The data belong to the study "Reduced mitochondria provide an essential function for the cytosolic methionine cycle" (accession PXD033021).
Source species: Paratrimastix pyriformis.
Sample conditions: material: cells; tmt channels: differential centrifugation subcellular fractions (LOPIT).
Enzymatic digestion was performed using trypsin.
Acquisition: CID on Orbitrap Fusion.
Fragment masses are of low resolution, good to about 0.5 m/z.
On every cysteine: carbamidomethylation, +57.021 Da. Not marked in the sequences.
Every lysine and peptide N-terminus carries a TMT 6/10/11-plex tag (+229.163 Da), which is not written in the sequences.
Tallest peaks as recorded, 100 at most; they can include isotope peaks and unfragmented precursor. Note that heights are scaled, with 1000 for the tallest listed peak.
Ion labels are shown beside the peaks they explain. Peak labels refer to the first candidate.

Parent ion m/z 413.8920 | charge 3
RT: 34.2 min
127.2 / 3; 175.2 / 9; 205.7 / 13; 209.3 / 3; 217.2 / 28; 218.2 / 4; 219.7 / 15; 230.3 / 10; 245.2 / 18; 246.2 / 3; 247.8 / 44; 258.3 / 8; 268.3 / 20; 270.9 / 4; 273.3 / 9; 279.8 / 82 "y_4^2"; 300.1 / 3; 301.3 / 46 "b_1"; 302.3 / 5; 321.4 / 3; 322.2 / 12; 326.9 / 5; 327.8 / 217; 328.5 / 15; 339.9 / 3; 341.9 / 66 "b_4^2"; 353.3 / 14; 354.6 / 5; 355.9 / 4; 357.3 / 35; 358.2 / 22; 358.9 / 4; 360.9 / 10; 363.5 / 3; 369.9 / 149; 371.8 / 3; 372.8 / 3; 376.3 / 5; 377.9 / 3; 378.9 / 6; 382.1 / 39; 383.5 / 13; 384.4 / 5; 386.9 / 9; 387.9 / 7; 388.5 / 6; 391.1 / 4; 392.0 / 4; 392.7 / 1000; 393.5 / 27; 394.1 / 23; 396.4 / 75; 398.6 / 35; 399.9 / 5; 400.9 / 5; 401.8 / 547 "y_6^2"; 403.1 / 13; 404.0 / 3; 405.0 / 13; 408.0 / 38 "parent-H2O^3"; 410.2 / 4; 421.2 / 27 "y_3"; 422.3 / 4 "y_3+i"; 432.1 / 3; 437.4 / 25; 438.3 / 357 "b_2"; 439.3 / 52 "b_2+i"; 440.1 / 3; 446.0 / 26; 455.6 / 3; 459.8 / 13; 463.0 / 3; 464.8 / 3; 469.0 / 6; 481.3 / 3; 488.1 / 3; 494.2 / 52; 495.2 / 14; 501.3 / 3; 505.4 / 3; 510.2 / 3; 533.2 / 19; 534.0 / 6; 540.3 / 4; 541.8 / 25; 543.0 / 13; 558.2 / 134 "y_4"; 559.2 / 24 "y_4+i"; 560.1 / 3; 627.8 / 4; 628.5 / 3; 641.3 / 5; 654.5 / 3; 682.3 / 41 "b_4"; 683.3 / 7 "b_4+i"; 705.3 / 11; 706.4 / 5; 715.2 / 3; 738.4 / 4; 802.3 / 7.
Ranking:
1) AHPFHVM[+15.9949]R, probability 99%
Modified residues: oxidation on M7; Formula: C53[13C]4H87N16[15N]O12S; Error: -0.3 ppm; Share of listed intensity explained: 38%; Protein match: 60S ribosomal protein L10 (PAPYR_5334, A0ABQ8UHV8); Order not shown by the fragments: P3-F4, V6-R8